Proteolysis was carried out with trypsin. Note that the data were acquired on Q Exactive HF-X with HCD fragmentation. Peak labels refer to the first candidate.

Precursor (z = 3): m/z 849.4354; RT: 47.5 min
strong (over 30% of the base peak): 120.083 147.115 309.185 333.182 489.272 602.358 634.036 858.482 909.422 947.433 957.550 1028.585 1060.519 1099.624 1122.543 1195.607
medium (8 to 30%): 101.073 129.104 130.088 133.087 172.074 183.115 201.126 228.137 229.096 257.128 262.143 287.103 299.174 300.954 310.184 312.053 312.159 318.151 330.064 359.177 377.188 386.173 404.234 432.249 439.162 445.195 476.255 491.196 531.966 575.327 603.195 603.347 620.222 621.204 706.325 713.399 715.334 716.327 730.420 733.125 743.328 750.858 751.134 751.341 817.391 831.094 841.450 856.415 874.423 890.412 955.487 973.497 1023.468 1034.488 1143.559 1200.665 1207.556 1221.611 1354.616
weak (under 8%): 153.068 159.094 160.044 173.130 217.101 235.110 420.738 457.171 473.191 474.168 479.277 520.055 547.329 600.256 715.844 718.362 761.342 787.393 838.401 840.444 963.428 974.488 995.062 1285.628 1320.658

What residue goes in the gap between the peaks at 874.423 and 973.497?
The residue matching the gap of 99.074 is valine (V), residue mass 99.068.

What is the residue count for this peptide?
Number of residues: 27.

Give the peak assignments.
101.073 [immonium Q], 129.104 [y1-H2O], 130.088 [y1-NH3], 147.115 [y1], 172.074 [int. GGG], 173.130 [a2], 183.115 [b2-H2O], 201.126 [b2], 228.137 [int. GVA], 262.143 [y2], 287.103 [int. GGGD], 299.174 [int. AVQ], 312.159 [b3-H2O], 333.182 [y3], 420.738 [y8-H2O^2], 432.249 [y4], 445.195 [b4], 479.277 [y9^2], 489.272 [y5], 602.358 [y6], 713.399 [y7-NH3], 730.420 [y7], 743.328 [b8-H2O], 761.342 [b8], 841.450 [y8-NH3], 856.415 [b9-H2O], 858.482 [y8], 874.423 [b9], 955.487 [b10-H2O], 957.550 [y9], 973.497 [b10], 1028.585 [y10], 1099.624 [y11], 1200.665 [y12]

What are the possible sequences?
VTEN(deam)GGTTIVGGGDSTAAVQQLGVADK (98%)

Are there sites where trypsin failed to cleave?
No site was missed.